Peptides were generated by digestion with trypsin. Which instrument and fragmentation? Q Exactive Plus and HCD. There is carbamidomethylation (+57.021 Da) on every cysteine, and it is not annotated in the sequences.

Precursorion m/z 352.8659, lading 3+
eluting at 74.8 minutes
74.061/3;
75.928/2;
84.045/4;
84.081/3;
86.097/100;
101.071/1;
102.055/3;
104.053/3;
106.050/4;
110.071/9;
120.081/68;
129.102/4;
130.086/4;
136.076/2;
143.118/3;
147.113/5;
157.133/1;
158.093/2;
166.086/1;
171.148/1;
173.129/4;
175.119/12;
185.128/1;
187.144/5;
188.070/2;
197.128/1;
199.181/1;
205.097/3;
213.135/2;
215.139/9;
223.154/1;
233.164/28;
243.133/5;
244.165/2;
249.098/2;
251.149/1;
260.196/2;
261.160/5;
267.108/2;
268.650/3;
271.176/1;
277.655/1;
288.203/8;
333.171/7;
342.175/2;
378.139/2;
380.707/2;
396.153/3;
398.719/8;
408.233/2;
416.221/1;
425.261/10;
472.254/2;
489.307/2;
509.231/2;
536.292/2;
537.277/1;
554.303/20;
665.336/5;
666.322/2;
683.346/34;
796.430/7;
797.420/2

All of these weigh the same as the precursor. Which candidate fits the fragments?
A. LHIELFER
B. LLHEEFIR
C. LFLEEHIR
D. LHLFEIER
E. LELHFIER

Answer: C
Number of matched b and y ions: 3 for A, 3 for B, 12 for C, 3 for D and 3 for E.

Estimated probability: 99%
Fragment annotation:
175.119 y1 +R
288.203 y2 +I
425.261 y3 +H
213.135 y3^2
554.303 y4 +E
277.655 y4^2
683.346 y5 +E
342.175 y5^2
796.430 y6 +L
398.719 y6^2
472.254 y7^2 +F
261.160 b2 +LF
158.093 y1-17
271.176 y2-17
408.233 y3-17
536.292 y4-18
537.277 y4-17
268.650 y4-18^2
665.336 y5-18
666.322 y5-17
333.171 y5-18^2
233.164 a2
215.139 int. LE-28
223.154 int. HI-28
243.133 int. LE
249.098 int. EH-18
251.149 int. HI
267.108 int. EH
378.139 int. EEH-18
396.153 int. EEH
509.231 int. LEEH
84.045 imm(E-18)
86.097 imm(L/I)
102.055 imm(E)
110.071 imm(H)
120.081 imm(F)